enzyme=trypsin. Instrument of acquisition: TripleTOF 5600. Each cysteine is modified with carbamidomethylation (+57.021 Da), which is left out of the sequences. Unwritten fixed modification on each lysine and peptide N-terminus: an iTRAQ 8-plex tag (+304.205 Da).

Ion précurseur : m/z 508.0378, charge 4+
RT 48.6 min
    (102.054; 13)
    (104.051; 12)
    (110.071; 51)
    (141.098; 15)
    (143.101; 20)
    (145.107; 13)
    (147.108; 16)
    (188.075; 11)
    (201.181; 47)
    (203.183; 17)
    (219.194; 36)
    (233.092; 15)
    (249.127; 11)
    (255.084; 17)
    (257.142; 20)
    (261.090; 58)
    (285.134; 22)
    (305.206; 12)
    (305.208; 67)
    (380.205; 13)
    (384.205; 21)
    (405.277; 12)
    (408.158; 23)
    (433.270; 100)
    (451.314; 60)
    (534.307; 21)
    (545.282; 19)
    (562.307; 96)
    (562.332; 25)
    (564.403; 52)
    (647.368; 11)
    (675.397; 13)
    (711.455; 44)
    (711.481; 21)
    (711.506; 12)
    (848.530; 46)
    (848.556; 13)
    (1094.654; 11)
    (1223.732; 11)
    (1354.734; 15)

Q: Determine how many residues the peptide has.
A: A total of 11 residues.

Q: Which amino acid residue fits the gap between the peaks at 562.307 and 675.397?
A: The residue mass of leucine or isoleucine (L/I) is 113.084, which matches the gap of 113.090.

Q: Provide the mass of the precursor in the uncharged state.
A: With 1.00728 as the proton mass, (m/z − 1.00728) × 4 = 2028.122 Da.

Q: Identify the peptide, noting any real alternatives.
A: QEIMEFVHFLK
Chance of being right: 99%
Lower-ranked matches: none in contention

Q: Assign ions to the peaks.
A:
- imm. E, 102.05
- imm. M, 104.05
- imm. H, 110.07
- int(ME), 261.09
- int(HF), 285.13
- int(FVH), 384.21
- a1, 405.28
- int(MEF), 408.16
- b1, 433.27
- y1, 451.31
- b2-NH3, 545.28
- b2, 562.31
- y2, 564.40
- b3, 675.40
- y3, 711.48
- y4, 848.53
- y6, 1094.65
- y7, 1223.73
- y8, 1354.73

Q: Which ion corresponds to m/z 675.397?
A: m/z 675.397 is b3: the first 3 residues (QEI), charge 1+.

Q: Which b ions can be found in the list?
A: b1, b2 and b3.

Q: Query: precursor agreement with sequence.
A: Expected m/z 508.0405; deviation -5.3 ppm.

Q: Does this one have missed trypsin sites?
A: Zero.